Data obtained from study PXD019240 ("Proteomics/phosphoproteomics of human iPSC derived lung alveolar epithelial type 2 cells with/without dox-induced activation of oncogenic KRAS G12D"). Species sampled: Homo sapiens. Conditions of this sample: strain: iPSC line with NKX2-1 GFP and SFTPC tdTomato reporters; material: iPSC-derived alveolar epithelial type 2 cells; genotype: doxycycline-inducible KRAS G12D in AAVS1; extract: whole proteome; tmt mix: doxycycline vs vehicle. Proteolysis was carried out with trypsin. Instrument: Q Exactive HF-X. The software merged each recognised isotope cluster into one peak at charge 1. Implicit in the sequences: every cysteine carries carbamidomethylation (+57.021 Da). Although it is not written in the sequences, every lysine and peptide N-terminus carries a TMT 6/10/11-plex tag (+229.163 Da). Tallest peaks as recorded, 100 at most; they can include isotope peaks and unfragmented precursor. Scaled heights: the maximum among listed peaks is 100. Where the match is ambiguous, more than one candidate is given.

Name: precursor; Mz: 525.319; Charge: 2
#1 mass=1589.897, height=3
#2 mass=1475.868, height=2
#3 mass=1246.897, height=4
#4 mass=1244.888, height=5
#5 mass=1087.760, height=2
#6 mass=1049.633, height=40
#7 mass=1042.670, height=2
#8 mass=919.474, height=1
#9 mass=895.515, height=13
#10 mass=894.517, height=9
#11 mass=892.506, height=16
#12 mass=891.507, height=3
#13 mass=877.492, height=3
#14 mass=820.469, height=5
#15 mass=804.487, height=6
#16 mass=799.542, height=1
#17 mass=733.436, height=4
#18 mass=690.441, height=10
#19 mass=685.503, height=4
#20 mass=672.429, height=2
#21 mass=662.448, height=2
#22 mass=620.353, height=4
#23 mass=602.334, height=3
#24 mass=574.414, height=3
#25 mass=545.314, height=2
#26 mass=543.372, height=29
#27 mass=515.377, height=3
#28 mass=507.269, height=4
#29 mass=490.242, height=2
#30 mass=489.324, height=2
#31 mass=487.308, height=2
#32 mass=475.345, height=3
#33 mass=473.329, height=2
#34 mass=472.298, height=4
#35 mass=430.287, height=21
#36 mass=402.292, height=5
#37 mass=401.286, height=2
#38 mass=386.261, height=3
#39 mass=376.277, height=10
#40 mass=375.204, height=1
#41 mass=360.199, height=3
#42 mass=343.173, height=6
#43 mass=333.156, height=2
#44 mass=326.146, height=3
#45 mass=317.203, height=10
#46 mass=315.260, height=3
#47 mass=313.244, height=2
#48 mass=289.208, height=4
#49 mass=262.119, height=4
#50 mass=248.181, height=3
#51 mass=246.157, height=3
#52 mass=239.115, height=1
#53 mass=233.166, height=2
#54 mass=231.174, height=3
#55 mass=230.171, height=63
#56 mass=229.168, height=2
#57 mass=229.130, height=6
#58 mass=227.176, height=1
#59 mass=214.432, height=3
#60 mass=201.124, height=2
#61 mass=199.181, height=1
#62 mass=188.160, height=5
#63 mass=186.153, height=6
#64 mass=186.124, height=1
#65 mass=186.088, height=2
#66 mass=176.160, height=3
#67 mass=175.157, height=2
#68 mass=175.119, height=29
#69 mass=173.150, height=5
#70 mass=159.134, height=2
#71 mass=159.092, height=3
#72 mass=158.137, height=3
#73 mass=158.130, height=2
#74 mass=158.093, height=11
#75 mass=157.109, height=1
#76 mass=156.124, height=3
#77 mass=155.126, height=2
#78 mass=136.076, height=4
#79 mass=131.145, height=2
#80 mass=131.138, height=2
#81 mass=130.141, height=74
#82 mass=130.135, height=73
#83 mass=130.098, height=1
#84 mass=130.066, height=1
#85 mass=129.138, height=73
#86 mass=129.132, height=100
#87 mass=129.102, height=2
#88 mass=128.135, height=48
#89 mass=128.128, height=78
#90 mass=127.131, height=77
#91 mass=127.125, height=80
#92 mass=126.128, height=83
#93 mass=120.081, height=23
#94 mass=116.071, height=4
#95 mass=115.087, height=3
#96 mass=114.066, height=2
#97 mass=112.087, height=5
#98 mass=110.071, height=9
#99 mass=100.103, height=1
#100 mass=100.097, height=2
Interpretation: SLLFNAR (almost certain, 99%)
PTMs: only the fixed ones | Calculated monoisotopic mass: 1048.6232 Da | Matched intensity: 83% | Protein match: Nipped-B-like protein (NIPBL, Q6KC79) | Observed mass: 1048.623 Da | Residues whose order the peaks leave open: none
Annotation:
| m/z | ion |
|---|---|
| 175.119 | y1 +R |
| 246.157 | y2 +A |
| 360.199 | y3 +N |
| 507.269 | y4 +F |
| 620.353 | y5 +L |
| 733.436 | y6 +L |
| 317.203 | b1 +S |
| 430.287 | b2 +L |
| 543.372 | b3 +L |
| 690.441 | b4 +F |
| 804.487 | b5 +N |
| 157.109 | y1-H2O |
| 158.093 | y1-NH3 |
| 229.130 | y2-NH3 |
| 343.173 | y3-NH3 |
| 490.242 | y4-NH3 |
| 672.429 | b4-H2O |
| 289.208 | a1 |
| 402.292 | a2 |
| 515.377 | a3 |
| 662.448 | a4 |
| 1049.633 | precursor |
| 333.156 | int FNA |
| 375.204 | int LFN |
| 112.087 | imm. R-NH3 |
| 120.081 | imm. F |
| 230.171 | intact tag |
| 126.128 | reporter |
| 127.125 | reporter |
| 127.131 | reporter |
| 128.128 | reporter |
| 128.135 | reporter |
| 129.132 | reporter |
| 129.138 | reporter |
| 130.135 | reporter |
| 130.141 | reporter |
| 131.138 | reporter |
| 131.145 | reporter |
| 231.174 | intact tag 13C |